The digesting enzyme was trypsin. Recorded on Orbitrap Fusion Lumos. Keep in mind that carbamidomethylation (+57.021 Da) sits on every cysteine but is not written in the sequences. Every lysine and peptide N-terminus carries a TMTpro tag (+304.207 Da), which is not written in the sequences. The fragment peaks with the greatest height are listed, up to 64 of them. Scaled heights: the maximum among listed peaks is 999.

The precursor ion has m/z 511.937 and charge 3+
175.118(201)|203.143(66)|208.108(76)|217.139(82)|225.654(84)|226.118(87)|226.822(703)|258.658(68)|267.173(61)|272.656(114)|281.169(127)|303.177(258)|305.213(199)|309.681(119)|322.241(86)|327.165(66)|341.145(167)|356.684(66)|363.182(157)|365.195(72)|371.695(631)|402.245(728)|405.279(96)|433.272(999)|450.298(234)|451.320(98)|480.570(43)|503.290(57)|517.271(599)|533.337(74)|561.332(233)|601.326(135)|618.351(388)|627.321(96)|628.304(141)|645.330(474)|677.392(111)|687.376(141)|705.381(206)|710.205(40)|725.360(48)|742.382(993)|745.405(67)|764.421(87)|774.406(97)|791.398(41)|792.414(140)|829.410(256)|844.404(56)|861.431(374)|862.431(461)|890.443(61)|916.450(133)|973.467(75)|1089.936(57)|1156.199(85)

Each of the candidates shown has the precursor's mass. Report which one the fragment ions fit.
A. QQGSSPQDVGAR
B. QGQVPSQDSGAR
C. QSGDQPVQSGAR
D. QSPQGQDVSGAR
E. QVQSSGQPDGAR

QQGSSPQDVGAR, candidate A. b and y ion matches: 15 for A, 5 for B, 3 for C, 4 for D and 3 for E.

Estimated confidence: 99%
Matched peaks:
175.118 y1
226.118 int. PQ
303.177 y3
305.213 intact tag
341.145 int. PQD
363.182 y7-NH3 2+
371.695 y7 2+
402.245 y4
405.279 a1
433.272 b1
517.271 y5
533.337 a2
561.332 b2
601.326 b3-NH3
618.351 b3
627.321 y6-H2O
628.304 y6-NH3
645.330 y6
677.392 a4
687.376 b4-H2O
705.381 b4
725.360 y7-NH3
742.382 y7
764.421 a5
774.406 b5-H2O
792.414 b5
829.410 y8
916.450 y9
973.467 y10